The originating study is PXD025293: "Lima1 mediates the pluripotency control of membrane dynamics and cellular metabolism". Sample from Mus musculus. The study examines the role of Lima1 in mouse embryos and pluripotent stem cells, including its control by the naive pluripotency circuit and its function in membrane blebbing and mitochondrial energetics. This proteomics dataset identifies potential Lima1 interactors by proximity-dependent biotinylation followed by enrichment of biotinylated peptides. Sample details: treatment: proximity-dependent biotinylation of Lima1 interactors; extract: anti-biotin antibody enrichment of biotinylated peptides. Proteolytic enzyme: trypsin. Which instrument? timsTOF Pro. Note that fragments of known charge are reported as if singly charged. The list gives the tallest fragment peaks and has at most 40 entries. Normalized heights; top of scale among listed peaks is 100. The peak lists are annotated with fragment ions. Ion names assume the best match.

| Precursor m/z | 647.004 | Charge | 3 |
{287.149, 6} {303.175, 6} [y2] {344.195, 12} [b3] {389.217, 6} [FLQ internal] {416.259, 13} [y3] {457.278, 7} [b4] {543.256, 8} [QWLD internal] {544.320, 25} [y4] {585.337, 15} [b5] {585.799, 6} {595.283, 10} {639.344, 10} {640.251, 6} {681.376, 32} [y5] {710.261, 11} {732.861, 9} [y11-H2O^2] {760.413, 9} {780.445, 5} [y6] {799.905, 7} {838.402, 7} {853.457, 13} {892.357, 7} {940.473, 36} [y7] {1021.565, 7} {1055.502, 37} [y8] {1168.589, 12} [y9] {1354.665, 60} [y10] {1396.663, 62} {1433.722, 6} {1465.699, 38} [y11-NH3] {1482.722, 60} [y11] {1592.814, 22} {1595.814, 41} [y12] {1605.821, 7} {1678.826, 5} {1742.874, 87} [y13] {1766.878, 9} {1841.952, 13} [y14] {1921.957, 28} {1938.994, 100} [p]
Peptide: PVFLQWLDC[Carbamidomethyl]VHQLQR (99%)
Elemental formula: C89H135N25O22S
Theoretical neutral mass: 1937.9934 Da
Share of listed intensity explained: 72%
Protein: Phosphatidylinositol-3,5-bisphosphate 3-phosphatase MTMR3 (Mtmr3, Q8K296)
Residues: 474-488
Taxon: Mus musculus
Precursor neutral mass: 1937.990 Da
Peptide ends: one end was not made by the enzyme
Residues the ladder does not order: Q14-R15